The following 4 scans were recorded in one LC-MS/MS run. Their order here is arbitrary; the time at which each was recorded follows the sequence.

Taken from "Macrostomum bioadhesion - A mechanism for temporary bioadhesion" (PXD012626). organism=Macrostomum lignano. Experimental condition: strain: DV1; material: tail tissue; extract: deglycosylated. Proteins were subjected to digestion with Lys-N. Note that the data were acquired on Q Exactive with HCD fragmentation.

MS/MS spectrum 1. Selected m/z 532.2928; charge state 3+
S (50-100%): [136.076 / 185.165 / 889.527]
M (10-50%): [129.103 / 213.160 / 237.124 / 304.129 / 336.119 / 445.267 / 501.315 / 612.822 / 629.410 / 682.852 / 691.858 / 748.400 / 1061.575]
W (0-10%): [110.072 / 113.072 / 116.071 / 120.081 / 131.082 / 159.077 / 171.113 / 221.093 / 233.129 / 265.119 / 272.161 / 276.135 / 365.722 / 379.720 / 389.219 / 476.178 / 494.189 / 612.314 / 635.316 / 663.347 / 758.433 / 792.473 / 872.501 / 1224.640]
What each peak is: 131.082 = internal GT-CO, 136.076 = immonium Y, 159.077 = internal GT, 171.113 = internal LG, 185.165 = a2, 213.160 = b2, 221.093 = internal YG, 237.124 = internal TY-CO, 265.119 = internal TY, 272.161 = internal LGT, 336.119 = internal YGD, 389.219 = internal PYK, 445.267 = y7++, 501.315 = y4, 612.822 = y10++, 629.410 = y5, 663.347 = y11++, 682.852 = b12++, 691.858 = y12++, 748.400 = y13++, 758.433 = internal PYKRNV, 792.473 = y6, 872.501 = y7-NH3, 889.527 = y7, 1061.575 = y9, 1224.640 = y10
Call: VLGTYGDPYKRNVL
Match confidence: 99%
tR = 34.3 min

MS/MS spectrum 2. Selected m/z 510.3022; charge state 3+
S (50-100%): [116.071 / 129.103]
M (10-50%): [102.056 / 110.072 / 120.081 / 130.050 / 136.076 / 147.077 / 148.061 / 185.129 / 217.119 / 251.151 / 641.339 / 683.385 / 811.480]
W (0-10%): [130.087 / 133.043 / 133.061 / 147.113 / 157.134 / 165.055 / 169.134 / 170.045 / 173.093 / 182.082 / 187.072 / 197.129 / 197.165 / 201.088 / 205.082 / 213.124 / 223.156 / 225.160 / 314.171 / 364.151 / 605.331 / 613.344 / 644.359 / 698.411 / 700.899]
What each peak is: 102.056 = immonium E, 116.071 = y1, 136.076 = immonium Y, 213.124 = b4-NH3++, 217.119 = y2, 225.160 = b2-NH3, 314.171 = internal LAE, 364.151 = internal AEY, 605.331 = b5, 644.359 = y11++, 683.385 = y6, 698.411 = b12-H2O++, 700.899 = y12++, 811.480 = y7
Call: KLAEYIKNRPVTP
Match confidence: 99%
tR = 26.4 min

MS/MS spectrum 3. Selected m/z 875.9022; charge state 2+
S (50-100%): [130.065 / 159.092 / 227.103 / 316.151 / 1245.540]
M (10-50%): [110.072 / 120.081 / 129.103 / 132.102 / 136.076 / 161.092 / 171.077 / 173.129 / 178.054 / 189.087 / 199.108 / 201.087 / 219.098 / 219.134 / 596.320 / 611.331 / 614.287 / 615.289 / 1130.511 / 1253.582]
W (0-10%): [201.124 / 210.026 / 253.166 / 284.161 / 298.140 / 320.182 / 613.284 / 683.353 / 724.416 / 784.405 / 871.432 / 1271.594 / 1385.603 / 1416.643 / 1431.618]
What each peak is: 132.102 = y1, 136.076 = immonium Y, 159.092 = immonium W, 201.124 = y2-H2O, 219.134 = y2, 253.166 = b2-NH3, 320.182 = y3, 596.320 = b4, 683.353 = b5, 784.405 = b6, 871.432 = b7, 1130.511 = b10, 1245.540 = b11, 1431.618 = b12
Call: LRYYSTSSGDDWTSL
Match confidence: 99%
tR = 43.7 min

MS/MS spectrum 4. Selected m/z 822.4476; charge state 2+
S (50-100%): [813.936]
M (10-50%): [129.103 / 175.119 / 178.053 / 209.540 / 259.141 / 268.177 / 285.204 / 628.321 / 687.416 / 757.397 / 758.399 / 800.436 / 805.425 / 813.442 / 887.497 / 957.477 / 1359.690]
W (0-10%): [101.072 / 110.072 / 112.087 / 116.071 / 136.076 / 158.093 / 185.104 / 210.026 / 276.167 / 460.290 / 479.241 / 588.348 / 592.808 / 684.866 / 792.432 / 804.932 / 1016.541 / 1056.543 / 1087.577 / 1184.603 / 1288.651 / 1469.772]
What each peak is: 101.072 = immonium Q, 112.087 = immonium R-NH3, 158.093 = y1-NH3, 175.119 = y1, 259.141 = y2-NH3, 268.177 = b2-NH3, 276.167 = y2, 285.204 = b2, 460.290 = y4, 479.241 = b9++, 588.348 = y5, 592.808 = b11++, 628.321 = b12++, 684.866 = b13++, 687.416 = y6, 757.397 = b7, 758.399 = y14++, 813.442 = precursor-H2O++, 813.936 = precursor-NH3++, 887.497 = y8, 957.477 = b9, 1016.541 = y9, 1056.543 = b10, 1087.577 = y10, 1184.603 = b11, 1288.651 = y12, 1359.690 = y13, 1469.772 = b14
Call: KRASNAEAEVQALTR
Match confidence: 99%
tR = 26.9 min